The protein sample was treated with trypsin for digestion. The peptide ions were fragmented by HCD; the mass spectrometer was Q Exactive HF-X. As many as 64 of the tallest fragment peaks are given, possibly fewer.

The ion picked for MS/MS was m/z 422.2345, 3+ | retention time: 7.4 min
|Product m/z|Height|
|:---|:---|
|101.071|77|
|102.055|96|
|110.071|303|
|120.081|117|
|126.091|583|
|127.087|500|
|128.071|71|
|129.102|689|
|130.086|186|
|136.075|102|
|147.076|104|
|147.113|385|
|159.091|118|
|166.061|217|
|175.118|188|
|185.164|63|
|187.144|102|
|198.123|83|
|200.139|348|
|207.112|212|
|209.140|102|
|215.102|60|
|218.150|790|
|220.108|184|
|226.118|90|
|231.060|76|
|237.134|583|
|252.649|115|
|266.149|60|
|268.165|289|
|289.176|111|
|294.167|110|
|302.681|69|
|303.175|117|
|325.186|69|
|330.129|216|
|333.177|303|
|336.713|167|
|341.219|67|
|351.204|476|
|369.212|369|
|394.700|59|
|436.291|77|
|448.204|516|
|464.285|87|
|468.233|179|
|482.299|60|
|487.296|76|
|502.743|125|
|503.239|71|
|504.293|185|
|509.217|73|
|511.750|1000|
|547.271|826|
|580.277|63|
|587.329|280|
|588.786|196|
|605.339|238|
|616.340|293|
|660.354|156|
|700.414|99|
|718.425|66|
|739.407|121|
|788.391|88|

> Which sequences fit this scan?
VHPK[+42.0106]TIVDDAK, confident

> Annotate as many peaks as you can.
y5 at 547.271; y2 at 218.150; y1-H2O at 129.102; b2 at 237.134; immonium K(ac)-NH3 at 126.091; y4 at 448.204; b6-NH3++ at 351.204; y1 at 147.113; internal-PK[+42.0106]T at 369.212; y2-H2O at 200.139; y3 at 333.177; immonium H at 110.071; internal-PK[+42.0106] at 268.165; b5-H2O at 587.329; b5 at 605.339; internal-VDD at 330.129; y1-NH3 at 130.086; b4 at 504.293; y6 at 660.354; b5++ at 303.175; b4++ at 252.649; b5-H2O++ at 294.167; a2 at 209.140; b6-H2O at 700.414; internal-DD at 231.060; b6 at 718.425; internal-VD at 215.102; internal-PK[+42.0106]TI at 482.299

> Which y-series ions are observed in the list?
y1, y2, y3, y4, y5 and y6.